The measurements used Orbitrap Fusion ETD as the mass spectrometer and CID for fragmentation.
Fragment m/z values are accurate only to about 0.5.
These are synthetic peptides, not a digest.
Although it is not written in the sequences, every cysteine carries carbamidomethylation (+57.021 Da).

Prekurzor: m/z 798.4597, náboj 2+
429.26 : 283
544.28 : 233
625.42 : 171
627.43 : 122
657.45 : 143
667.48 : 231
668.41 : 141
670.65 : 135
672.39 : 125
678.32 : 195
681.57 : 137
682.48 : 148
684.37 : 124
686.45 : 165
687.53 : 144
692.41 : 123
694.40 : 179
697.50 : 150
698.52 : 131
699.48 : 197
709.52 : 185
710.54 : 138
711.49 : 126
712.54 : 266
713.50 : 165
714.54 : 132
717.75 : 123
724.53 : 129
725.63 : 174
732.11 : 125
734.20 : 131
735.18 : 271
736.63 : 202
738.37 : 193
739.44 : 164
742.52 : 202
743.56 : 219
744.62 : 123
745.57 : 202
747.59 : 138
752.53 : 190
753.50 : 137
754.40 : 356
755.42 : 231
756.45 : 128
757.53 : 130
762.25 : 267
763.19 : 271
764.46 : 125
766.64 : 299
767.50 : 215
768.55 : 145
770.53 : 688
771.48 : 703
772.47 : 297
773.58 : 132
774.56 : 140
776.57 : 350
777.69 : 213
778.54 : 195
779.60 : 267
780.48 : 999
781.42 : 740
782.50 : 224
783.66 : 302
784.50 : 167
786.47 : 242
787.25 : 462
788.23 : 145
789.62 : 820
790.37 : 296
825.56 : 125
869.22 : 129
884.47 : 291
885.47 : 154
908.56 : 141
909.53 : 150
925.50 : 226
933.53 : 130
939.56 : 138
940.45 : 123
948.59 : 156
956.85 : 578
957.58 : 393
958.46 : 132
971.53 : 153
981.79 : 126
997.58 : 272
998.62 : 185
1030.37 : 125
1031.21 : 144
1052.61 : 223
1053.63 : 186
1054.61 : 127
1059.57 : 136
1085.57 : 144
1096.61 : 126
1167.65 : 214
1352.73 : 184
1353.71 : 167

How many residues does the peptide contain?
15 residues in total.

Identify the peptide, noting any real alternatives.
TVEGLVLINIDPNAK - 0.90

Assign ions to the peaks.
m/z 789.62: p-H2O++
m/z 771.48: y7+
m/z 754.40: y7-NH3+
m/z 772.47: y7+ isotope
m/z 884.47: y8+
m/z 429.26: y4+
m/z 997.58: y9+
m/z 712.54: b7+
m/z 544.28: y5+
m/z 1052.61: b10+
m/z 1167.65: b11+
m/z 1053.63: b10+ isotope
m/z 998.62: y9+ isotope
m/z 694.40: b7-H2O+
m/z 885.47: y8+ isotope
m/z 657.45: y6+
m/z 939.56: b9+
m/z 1096.61: y10+
m/z 825.56: b8+